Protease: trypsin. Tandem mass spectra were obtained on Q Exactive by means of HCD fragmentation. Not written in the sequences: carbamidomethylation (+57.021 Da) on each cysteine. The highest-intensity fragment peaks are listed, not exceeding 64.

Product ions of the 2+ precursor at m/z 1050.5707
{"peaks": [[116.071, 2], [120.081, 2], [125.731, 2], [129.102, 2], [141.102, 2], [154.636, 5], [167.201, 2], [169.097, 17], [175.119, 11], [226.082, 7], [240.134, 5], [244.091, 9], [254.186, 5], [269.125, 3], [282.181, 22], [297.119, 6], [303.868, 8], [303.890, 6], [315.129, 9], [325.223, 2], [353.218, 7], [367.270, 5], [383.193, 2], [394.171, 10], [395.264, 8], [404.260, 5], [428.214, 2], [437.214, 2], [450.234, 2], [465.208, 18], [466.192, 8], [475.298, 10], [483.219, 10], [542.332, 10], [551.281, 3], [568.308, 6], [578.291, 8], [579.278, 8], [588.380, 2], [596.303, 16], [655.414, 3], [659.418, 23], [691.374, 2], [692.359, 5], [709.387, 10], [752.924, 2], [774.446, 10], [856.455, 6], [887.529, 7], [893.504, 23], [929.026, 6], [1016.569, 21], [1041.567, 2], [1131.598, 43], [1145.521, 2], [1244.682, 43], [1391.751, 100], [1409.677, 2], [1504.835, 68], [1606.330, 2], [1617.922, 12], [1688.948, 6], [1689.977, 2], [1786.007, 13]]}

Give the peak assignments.
175.119	y1
404.260	y3
475.298	y4
588.380	y5
659.418	y6
774.446	y7
887.529	y8
1016.569	y9
1131.598	y10
1244.682	y11
1391.751	y12
1504.835	y13
752.924	y13^2
1617.922	y14
1688.948	y15
1786.007	y16
893.504	y16^2
929.026	y17^2
244.091	b2
315.129	b3
483.219	b5
596.303	b6
709.387	b7
856.455	b8
226.082	b2-H2O
297.119	b3-H2O
394.171	b4-H2O
465.208	b5-H2O
466.192	b5-NH3
578.291	b6-H2O
579.278	b6-NH3
691.374	b7-H2O
692.359	b7-NH3
568.308	a6
1041.567	precursor-H2O^2
141.102	internal-AP-CO
169.097	internal-AP
240.134	internal-APA
282.181	internal-PAI
353.218	internal-APAI
395.264	internal-PAII
542.332	internal-PAIIF
655.414	internal-PAIIFI
120.081	imm. F

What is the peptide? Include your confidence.
ENAPAIIFIDEIDAIATKR - secure, 99%

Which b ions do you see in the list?
b2, b3, b5, b6, b7 and b8.

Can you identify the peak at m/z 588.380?
m/z 588.380: y5, the last 5 residues (IATKR), charge 1+.

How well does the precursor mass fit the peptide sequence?
Taking 1050.5704 as the calculated m/z, the error equals +0.3 ppm.